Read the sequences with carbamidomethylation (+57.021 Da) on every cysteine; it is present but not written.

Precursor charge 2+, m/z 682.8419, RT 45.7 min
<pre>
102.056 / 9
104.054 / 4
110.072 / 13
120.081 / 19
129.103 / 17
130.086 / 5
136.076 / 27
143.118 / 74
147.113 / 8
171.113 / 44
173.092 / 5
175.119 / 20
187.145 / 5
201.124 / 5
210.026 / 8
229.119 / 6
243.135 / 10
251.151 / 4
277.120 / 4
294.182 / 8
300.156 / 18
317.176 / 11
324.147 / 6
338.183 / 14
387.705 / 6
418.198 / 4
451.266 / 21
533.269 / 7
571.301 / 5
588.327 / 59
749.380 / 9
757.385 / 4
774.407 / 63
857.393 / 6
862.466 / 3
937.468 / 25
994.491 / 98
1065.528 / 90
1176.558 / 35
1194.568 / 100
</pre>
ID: AVEAGYWHLYR, probability 99%
Mass error: +1.4 ppm; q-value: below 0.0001; Protein match: Pyruvate:ferredoxin (Flavodoxin) oxidoreductase (nifJ, A0AAE6IUL6); Observed mass: 1363.669 Da; Stretches of unproven order: A1-V2
Assigned peaks: 102.056 [immonium E] | 110.072 [immonium H] | 136.076 [immonium Y] | 143.118 [a2] | 171.113 [b2] | 175.119 [y1] | 201.124 [int VE-CO] | 229.119 [int VE] | 251.151 [int HL] | 300.156 [b3] | 324.147 [int WH] | 338.183 [y2] | 387.705 [y5 2+] | 451.266 [y3] | 533.269 [y8 2+] | 571.301 [y4-NH3] | 588.327 [y4] | 757.385 [y5-NH3] | 774.407 [y5] | 937.468 [y6] | 994.491 [y7] | 1065.528 [y8] | 1176.558 [y9-H2O] | 1194.568 [y9]

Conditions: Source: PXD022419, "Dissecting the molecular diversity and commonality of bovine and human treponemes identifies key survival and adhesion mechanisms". Recorded for this sample: organism: Treponema phagedenis; material: cell pellet. Proteolysis: trypsin. The instrument was Q Exactive.